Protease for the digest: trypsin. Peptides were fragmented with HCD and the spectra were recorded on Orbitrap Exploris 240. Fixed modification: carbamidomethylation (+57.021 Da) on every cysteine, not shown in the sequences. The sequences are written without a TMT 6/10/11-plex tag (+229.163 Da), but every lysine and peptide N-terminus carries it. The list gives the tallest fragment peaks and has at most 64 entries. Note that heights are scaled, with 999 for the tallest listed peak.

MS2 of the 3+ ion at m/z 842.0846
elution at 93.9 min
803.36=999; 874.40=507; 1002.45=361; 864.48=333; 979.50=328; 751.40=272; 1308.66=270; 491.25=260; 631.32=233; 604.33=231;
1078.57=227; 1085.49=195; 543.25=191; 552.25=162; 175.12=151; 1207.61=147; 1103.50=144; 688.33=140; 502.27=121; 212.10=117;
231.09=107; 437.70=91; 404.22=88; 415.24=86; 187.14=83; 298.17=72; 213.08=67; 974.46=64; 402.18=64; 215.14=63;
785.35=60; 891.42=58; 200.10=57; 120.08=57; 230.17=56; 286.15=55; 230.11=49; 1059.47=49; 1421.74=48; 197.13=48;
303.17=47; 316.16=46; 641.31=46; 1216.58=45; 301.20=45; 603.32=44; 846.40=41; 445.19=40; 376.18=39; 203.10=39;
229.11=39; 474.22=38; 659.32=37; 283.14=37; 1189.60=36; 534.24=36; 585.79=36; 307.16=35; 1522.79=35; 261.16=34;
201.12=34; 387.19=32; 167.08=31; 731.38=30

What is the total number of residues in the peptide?
21 residues long.

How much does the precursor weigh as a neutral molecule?
It comes to 2523.232 Da, via (m/z − 1.00728) × 3.

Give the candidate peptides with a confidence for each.
ANSEGDAQTLTEVDLFISTQR, 0.99

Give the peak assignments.
mz,ion
175.12,y1
303.17,y2
404.22,y3
491.25,y4
604.33,y5
751.40,y6
864.48,y7
979.50,y8
1078.57,y9
1207.61,y10
1308.66,y11
1421.74,y12
1522.79,y13
301.20,b1
415.24,b2
502.27,b3
631.32,b4
688.33,b5
803.36,b6
874.40,b7
1002.45,b8
1103.50,b9
1216.58,b10
286.15,y2-NH3
387.19,y3-NH3
474.22,y4-NH3
1189.60,y10-H2O
785.35,b6-H2O
1085.49,b9-H2O
603.32,a4
846.40,a7
974.46,a8
187.14,int. TL-CO
197.13,int. TL-H2O
200.10,int. AQ
201.12,int. IS
203.10,int. TE-CO
212.10,int. QT-H2O
213.08,int. TE-H2O
215.14,int. TL
229.11,int. EV
230.11,int. QT
231.09,int. TE
261.16,int. LF
376.18,int. DLF
445.19,int. TEVD
120.08,imm(F)
230.17,tag ion

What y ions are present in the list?
y1, y2, y3, y4, y5, y6, y7, y8, y9, y10, y11, y12 and y13.

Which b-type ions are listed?
b1, b2, b3, b4, b5, b6, b7, b8, b9 and b10.